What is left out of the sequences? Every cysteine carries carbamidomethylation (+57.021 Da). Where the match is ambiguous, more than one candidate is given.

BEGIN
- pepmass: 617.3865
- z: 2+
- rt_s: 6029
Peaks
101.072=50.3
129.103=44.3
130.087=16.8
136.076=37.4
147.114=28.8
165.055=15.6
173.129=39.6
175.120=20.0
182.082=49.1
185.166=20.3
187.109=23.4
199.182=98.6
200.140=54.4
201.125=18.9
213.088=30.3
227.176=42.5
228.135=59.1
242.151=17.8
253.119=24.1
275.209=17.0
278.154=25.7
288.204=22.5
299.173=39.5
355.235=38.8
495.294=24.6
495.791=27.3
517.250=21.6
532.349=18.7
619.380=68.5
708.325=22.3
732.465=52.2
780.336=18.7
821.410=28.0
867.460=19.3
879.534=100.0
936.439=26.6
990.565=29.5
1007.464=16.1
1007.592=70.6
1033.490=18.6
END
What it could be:
  LLQFISSGLKK	0.99
Molecular formula: C58H100N14O15; Calculated mass: 1232.7493 Da; Intensity explained: 58%; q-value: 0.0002; Peptide ends: one end was not made by the enzyme; Order not shown by the fragments: S7-L9
Fragment annotation: {"101.072": "Q immonium", "129.103": "y1-H2O", "130.087": "y1-NH3", "147.114": "y1", "173.129": "internal IS-CO", "199.182": "a2", "201.125": "internal IS", "227.176": "b2", "242.151": "internal LQ", "275.209": "y2", "355.235": "b3", "495.294": "y9-H2O++", "495.791": "y9-NH3++", "532.349": "y5", "619.380": "y6", "732.465": "y7", "879.534": "y8", "990.565": "y9-NH3", "1007.592": "y9"}

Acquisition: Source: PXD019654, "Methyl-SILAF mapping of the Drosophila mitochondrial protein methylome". Organism(s): Drosophila melanogaster. Digestion: trypsin. Fragmentation was carried out by HCD.